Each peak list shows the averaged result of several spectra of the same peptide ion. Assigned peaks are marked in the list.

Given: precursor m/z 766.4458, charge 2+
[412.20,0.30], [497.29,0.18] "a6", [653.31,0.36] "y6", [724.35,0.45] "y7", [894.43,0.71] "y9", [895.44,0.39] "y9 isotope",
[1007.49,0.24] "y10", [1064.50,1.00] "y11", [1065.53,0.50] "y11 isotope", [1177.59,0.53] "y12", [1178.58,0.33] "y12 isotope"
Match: IGAILGLGIAYAGSQK [probable, 90%]
Modifications: none
Elemental formula: C70H118N18O20
Monoisotopic mass: 1530.8770 Da
Matched intensity: 94%
Backbone bonds with an ion: 6 of 15
Order not shown by the fragments: I1-I4, G8-I9, Y11-K16

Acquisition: The specimen is from Zea mays. Fragmentation method: HCD. Fragment m/z values are accurate only to about 0.5.